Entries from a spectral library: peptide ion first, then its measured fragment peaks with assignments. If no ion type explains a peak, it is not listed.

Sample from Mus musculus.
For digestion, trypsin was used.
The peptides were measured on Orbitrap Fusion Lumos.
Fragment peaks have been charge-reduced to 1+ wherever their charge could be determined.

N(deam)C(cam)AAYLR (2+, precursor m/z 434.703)
136.076 (int. 5) "Y immonium", 175.119 (int. 12) "y1+", 248.070 (int. 7) "a2+", 259.038 (int. 3) "b2-NH3+", 276.064 (int. 16) "b2+",
288.202 (int. 9) "y2+", 306.144 (int. 2) "internal-AAY", 347.101 (int. 2) "b3+", 418.137 (int. 5) "b4+", 451.266 (int. 13) "y3+",
522.303 (int. 51) "y4+", 593.340 (int. 100) "y5+"
Confidence in the match: very strong

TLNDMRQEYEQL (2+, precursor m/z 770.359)
136.075 (int. 11) "Y immonium", 187.144 (int. 46) "a2+", 215.138 (int. 16) "b2+", 240.097 (int. 10) "internal-QE-H2O", 242.150 (int. 21) "y2-H2O+",
243.133 (int. 20) "y2-NH3+", 258.108 (int. 4) "internal-QE", 260.160 (int. 15) "y2+", 293.112 (int. 4) "internal-EY", 329.180 (int. 2) "b3+",
372.176 (int. 3) "y3-NH3+", 494.728 (int. 7) "b8++", 576.256 (int. 6) "b9++", 631.774 (int. 2) "b10-H2O++", 704.806 (int. 3) "b11++",
731.348 (int. 3) "b6+", 859.409 (int. 2) "b7+", 988.448 (int. 51) "b8+", 1096.496 (int. 5) "y8+", 1123.518 (int. 5) "a9+",
1151.511 (int. 52) "b9+", 1194.499 (int. 19) "y9-NH3+", 1211.533 (int. 7) "y9+", 1252.562 (int. 7) "a10+", 1263.537 (int. 2) "b10-NH3+",
1280.553 (int. 100) "b10+", 1308.556 (int. 13) "y10-NH3+", 1325.575 (int. 40) "y10+"
Confidence in the match: very strong

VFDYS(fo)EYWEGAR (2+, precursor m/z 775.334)
120.081 (int. 20) "F immonium", 136.075 (int. 15) "Y immonium", 159.092 (int. 4) "W immonium", 175.118 (int. 4) "y1+", 219.149 (int. 28) "a2+",
247.144 (int. 12) "b2+", 263.102 (int. 2) "internal-FD", 303.176 (int. 4) "y3+", 362.171 (int. 9) "b3+", 432.220 (int. 4) "y4+",
618.298 (int. 13) "y5+", 781.362 (int. 5) "y6+", 910.403 (int. 9) "y7+", 1007.422 (int. 3) "y8-H2O+", 1025.424 (int. 24) "y8+",
1188.492 (int. 26) "y9+", 1303.520 (int. 100) "y10+", 1450.600 (int. 7) "y11+"
Confidence in the match: strong